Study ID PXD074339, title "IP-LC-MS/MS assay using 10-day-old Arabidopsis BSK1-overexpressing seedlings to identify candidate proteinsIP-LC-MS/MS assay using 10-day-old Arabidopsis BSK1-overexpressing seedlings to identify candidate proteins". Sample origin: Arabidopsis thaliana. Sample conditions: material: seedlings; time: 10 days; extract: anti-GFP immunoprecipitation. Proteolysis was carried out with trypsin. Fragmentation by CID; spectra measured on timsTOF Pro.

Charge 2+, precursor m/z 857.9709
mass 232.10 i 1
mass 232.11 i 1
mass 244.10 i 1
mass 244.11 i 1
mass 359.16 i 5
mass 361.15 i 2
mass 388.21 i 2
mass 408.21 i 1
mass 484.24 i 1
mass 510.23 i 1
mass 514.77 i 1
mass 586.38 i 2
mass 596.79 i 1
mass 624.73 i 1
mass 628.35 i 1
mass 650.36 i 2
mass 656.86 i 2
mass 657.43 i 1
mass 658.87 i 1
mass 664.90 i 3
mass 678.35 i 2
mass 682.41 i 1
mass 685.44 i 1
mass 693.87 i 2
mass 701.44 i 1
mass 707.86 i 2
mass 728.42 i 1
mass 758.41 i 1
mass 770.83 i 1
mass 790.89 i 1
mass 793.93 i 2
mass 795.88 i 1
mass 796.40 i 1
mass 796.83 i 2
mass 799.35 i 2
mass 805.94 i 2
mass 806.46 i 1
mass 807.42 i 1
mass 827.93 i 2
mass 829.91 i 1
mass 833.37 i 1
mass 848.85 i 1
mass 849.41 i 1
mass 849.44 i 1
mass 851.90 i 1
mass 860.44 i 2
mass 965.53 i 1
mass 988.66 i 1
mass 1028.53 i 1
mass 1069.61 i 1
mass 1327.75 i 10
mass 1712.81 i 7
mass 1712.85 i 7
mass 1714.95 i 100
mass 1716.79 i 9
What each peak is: 232.11 [a2] | 388.21 [b3] | 586.38 [y5] | 728.42 [y13++] | 758.41 [y7] | 1327.75 [y12] | 1714.95 [parent]
Candidate peptides: {"C(cam)VKPPVIYGDVSRPK": "90%"}
Mods: carbamidomethylation on C1; Formula: C77H127N21O21S; Calculated mass: 1713.9236 Da; Precursor mass error: +2.1 ppm; Explained intensity: 56%; Bond coverage: 4 of 14; Order not fixed by the main ion series: C1-V2, P4-Y8, G9-D10, V11-K15